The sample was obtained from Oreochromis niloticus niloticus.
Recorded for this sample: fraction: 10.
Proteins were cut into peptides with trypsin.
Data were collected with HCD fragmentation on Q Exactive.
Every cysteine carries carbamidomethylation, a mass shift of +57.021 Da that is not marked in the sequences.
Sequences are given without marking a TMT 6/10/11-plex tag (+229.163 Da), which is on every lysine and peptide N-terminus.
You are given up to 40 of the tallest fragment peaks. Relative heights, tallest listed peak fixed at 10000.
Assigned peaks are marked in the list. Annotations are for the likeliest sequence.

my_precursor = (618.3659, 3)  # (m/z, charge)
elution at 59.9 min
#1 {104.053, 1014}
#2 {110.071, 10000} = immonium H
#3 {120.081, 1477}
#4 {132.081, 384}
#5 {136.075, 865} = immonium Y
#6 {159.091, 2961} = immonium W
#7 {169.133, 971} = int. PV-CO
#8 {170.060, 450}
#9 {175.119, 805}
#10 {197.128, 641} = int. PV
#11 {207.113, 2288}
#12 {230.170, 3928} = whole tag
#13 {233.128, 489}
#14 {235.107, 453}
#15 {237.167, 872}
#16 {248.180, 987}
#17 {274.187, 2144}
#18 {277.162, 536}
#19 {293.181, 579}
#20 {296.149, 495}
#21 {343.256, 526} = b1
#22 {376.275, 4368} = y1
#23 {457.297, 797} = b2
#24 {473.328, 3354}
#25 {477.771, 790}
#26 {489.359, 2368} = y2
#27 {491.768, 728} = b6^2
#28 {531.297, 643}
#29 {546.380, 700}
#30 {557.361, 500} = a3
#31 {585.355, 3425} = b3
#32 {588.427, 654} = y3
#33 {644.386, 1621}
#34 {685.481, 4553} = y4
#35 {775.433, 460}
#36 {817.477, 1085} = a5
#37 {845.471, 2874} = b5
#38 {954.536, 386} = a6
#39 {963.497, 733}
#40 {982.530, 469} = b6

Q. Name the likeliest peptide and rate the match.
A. LNQPYHWPVIK
ID confidence: 99%

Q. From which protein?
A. Junction plakoglobin a (JUP, I3KRC8), residues 478 to 488.

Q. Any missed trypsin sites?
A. Count: 0.

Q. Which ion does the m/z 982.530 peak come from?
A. The peak at m/z 982.530 comes from b6, that is, the first 6 residues (LNQPYH), charge 1+.